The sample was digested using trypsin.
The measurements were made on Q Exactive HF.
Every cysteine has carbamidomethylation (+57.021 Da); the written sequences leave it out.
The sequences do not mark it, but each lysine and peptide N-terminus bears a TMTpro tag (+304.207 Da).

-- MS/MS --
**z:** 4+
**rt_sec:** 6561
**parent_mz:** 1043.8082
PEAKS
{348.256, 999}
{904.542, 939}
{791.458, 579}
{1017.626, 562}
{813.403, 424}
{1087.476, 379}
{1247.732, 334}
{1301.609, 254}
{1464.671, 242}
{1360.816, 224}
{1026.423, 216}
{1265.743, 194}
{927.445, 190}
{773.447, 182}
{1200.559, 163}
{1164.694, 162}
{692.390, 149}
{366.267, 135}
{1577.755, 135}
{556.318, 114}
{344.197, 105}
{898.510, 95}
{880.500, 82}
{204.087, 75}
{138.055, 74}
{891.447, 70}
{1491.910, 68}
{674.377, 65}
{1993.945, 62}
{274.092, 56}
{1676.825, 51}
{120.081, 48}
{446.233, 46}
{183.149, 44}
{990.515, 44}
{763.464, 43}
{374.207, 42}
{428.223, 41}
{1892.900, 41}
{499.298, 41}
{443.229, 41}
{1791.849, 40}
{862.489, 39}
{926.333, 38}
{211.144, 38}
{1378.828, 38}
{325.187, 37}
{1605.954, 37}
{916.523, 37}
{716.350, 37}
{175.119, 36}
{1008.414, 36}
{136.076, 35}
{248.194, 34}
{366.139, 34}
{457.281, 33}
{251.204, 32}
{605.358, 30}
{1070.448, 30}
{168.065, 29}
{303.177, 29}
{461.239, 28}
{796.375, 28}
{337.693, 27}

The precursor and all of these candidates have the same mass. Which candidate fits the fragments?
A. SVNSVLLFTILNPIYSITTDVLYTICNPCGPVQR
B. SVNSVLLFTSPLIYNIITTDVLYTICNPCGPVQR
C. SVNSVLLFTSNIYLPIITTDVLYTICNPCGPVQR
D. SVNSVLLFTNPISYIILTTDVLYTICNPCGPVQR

Answer: A
Matched b and y fragment ions: 26 for A, 23 for B, 23 for C and 23 for D.

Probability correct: 99%
Assignments: 175.119 y1 +R, 303.177 y2 +Q, 499.298 y4 +PV, 556.318 y5 +G, 716.350 y6 +C, 813.403 y7 +P, 927.445 y8 +N, 1087.476 y9 +C, 1200.559 y10 +I, 1301.609 y11 +T, 1464.671 y12 +Y, 1577.755 y13 +L, 1676.825 y14 +V, 1791.849 y15 +D, 1892.900 y16 +T, 1993.945 y17 +T, 605.358 b3 +SVN, 692.390 b4 +S, 791.458 b5 +V, 904.542 b6 +L, 1017.626 b7 +L, 1164.694 b8 +F, 1265.743 b9 +T, 1378.828 b10 +I, 1491.910 b11 +L, 1605.954 b12 +N, 796.375 y7-NH3, 1070.448 y9-NH3, 674.377 b4-H2O, 773.447 b5-H2O, 1247.732 b9-H2O, 1360.816 b10-H2O, 763.464 a5, 183.149 int PI-CO, 211.144 int PI, 325.187 int LNP, 374.207 int PIY, 461.239 int PIYS, 120.081 immonium F, 136.076 immonium Y